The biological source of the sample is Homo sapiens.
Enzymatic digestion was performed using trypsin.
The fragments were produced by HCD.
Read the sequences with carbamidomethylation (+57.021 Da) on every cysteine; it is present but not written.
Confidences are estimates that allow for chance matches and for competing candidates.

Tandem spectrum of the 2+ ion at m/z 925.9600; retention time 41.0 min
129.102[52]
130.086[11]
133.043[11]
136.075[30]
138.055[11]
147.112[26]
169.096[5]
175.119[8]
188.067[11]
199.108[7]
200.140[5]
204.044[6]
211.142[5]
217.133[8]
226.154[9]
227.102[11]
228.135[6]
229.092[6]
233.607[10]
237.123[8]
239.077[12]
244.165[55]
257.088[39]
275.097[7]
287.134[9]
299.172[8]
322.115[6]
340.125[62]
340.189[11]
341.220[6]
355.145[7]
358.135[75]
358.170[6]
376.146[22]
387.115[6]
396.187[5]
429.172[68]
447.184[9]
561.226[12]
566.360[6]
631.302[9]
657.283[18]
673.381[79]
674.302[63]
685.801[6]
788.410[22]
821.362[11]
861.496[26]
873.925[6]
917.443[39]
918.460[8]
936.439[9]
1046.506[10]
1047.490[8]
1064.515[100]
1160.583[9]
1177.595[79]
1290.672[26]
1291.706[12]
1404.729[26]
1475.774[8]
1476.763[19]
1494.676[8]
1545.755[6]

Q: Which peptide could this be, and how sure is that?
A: [Carbamyl]-GSSTANLIFEDCRIPK (99%)

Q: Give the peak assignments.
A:
- y8, 1064.515
- y9, 1177.595
- y5, 673.381
- b4-H2O, 358.135
- b5-H2O, 429.172
- b7, 674.302
- y2, 244.165
- y1-H2O, 129.102
- y7, 917.443
- b3-H2O, 257.088
- y11, 1404.729
- y10, 1290.672
- y1, 147.112
- b4, 376.146
- y6, 788.410
- b7-NH3, 657.283
- b6, 561.226
- y1-NH3, 130.086
- b2, 188.067
- imm(C(cam)), 133.043
- y8-H2O, 1046.506
- int TAN, 287.134
- b5, 447.184
- y2-H2O, 226.154
- y9-NH3, 1160.583
- int ANL, 299.172
- y12, 1475.774
- b13, 1494.676
- y8-NH3, 1047.490
- b3, 275.097
- int NL, 228.135
- int NLI, 341.220
- int NL-CO, 200.140
- int IP, 211.142

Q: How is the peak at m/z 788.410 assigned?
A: The peak at m/z 788.410 is y6: the last 6 residues (DCRIPK), charge 1+.

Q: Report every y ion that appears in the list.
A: y1, y2, y5, y6, y7, y8, y9, y10, y11 and y12.